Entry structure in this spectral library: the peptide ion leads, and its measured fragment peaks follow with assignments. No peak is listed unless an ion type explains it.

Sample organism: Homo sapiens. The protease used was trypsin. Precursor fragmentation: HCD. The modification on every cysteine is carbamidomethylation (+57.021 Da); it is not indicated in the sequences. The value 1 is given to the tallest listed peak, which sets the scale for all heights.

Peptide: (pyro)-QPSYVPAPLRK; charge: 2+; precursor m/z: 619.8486
129.103 0.04 y1-H2O
136.077 0.06 Y immonium
223.110 0.13 internal SY-CO
251.104 0.03 internal SY
296.125 0.06 b3
341.229 0.04 y6++
431.197 0.26 a4
441.182 0.09 b4-H2O
459.191 0.17 b4
496.329 0.03 y4-NH3
513.357 0.05 y4
530.266 0.03 a5
558.265 0.04 b5
584.393 0.05 y5
664.421 0.03 y6-NH3
681.446 1.00 y6
780.504 0.08 y7
Reliability: almost certain

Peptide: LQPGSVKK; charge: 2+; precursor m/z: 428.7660
129.102 0.13 y1-H2O
130.087 0.02 y1-NH3
147.114 0.04 y1
214.156 0.02 a2
224.104 0.04 internal PGS-H2O
225.124 0.14 b2-NH3
242.115 0.06 internal PGS
242.151 0.19 b2
257.198 0.02 y2-H2O
275.209 0.08 y2
299.191 0.02 y6-H2O++
308.196 0.05 y6++
341.184 0.12 internal PGSV
363.221 0.04 y7-H2O++
363.716 0.03 y7-NH3++
374.276 0.02 y3
461.307 0.02 y4
469.279 0.11 internal PGSVK
518.333 0.06 y5
597.373 0.05 y6-H2O
615.386 1.00 y6
Reliability: almost certain